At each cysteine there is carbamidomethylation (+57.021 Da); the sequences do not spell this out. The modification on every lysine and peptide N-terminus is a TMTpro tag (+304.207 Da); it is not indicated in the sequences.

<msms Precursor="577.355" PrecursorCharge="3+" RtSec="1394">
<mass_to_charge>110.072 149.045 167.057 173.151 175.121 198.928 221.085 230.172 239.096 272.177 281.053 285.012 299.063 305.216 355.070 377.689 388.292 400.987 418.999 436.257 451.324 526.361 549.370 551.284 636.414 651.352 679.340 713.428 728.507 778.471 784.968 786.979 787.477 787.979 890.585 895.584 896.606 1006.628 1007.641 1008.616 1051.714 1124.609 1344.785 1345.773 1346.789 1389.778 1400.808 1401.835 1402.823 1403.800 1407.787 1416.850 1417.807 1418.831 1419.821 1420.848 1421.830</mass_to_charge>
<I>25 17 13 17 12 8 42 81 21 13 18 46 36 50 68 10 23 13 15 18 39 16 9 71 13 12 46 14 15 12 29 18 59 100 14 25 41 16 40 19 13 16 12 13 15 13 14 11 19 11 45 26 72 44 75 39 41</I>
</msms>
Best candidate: MDQPAKK
Certainty: highly likely, 90%
Competing matches: none found
Modified residues: only the fixed ones | Calculated mass: 1729.0378 Da | Bonds covered: 4 of 6 | Source protein: Citron Rho-interacting kinase (Cit, P49025) | Protein positions: 1271-1277 | Species: Mus musculus
Fragment ions: {"451.32": "y1", "1051.71": "y4", "526.36": "y4++", "436.26": "b1", "551.28": "b2", "679.34": "b3", "651.35": "a3", "305.22": "tag ion"}

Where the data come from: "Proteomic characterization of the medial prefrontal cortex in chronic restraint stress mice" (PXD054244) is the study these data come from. The sample was sourced from Mus musculus. Sample conditions: material: medial prefrontal cortex. Proteins were cut into peptides with trypsin. MS/MS acquired on Orbitrap Fusion Lumos.